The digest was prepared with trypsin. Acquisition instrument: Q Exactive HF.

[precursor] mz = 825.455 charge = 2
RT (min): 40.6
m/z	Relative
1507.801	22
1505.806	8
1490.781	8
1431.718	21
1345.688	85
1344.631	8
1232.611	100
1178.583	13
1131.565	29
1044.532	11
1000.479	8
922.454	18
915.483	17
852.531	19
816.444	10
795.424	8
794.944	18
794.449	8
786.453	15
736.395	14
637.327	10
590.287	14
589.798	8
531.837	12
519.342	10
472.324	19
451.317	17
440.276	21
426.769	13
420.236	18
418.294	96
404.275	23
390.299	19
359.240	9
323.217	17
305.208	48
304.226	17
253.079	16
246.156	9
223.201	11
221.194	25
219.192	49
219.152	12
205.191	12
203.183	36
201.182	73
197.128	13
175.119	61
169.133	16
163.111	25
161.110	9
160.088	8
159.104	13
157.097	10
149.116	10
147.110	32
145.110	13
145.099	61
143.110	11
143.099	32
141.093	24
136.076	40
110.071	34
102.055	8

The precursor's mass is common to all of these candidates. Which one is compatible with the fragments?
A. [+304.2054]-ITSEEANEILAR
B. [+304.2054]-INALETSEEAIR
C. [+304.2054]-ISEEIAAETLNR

[+304.2054]-ITSEEANEILAR, option A.

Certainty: 0.99
Marked peaks: y11 1232.611, b1 418.294, y1 175.119, y10 1131.565, a1 390.299, y4 472.324, y8 915.483, y7 786.453, b8 1178.583, y9 1044.532, b2 519.342, p-H2O++ 816.444, y2 246.156, y3 359.240, Imm-E 102.055